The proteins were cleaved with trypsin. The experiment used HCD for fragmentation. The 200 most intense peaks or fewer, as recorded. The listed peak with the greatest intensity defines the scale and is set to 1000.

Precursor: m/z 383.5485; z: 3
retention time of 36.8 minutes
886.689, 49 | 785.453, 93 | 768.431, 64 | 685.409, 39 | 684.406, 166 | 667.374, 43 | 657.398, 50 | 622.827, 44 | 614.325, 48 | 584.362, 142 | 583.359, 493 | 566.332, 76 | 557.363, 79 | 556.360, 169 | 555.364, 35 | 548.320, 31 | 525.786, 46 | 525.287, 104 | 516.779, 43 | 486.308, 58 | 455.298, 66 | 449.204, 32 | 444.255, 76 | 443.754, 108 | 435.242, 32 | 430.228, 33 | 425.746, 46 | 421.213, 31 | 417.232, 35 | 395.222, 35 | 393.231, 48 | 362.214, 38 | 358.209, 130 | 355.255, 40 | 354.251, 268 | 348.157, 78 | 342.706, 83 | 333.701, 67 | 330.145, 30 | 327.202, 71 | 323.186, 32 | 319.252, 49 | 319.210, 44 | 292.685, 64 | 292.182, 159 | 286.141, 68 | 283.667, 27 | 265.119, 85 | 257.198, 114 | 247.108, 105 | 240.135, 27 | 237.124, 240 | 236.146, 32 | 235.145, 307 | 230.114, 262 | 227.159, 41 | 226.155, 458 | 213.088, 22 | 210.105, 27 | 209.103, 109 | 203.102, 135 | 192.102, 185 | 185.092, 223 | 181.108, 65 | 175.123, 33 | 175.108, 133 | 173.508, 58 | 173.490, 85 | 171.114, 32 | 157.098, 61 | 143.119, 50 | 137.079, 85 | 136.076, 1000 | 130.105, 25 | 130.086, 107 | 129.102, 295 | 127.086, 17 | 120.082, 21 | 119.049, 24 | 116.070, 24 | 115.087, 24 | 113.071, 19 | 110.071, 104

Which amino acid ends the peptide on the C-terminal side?
N = asparagine.

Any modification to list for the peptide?
No, none to report.

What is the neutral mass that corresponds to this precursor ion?
M = (m/z − 1.00728) × 3 = 1147.624 Da.

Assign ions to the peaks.
y2 at 230.114; y3 at 358.209; y4 at 486.308; y5 at 583.359; y5 2+ at 292.182; y6 at 684.406; y6 2+ at 342.706; y7 at 785.453; y7 2+ at 393.231; y8 2+ at 443.754; y9 2+ at 525.287; y2-NH3 at 213.088; y5-NH3 at 566.332; y5-NH3 2+ at 283.667; y6-NH3 at 667.374; y6-H2O 2+ at 333.701; y7-NH3 at 768.431; y8-NH3 2+ at 435.242; a2 at 235.145; TT-CO internal at 175.108; TT-H2O internal at 185.092; TT internal at 203.102; PK internal at 226.155; YT-CO internal at 237.124; YT-H2O internal at 247.108; KK internal at 257.198; YT internal at 265.119; TPK internal at 327.202; PKK internal at 354.251; TPKK internal at 455.298; Imm-Y at 136.076; Imm-Y M+1 at 137.079; PK internal M+1 at 227.159; a2 M+1 at 236.146; y5 2+ M+1 at 292.685; PKK internal M+1 at 355.255; y8 2+ M+1 at 444.255; y9 2+ M+1 at 525.786; y5 M+1 at 584.362; y6 M+1 at 685.409

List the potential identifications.
VYTTTPKKPN [0.99]

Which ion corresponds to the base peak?
What appears at m/z 136.076 is Imm-Y, namely the immonium ion of tyrosine.

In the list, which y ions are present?
y2, y3, y4, y5, y6, y7, y8 and y9.

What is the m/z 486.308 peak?
The ion y4 gives the peak at m/z 486.308; it corresponds to the last 4 residues (KKPN), charge 1+.

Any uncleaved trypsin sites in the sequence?
1, after K7.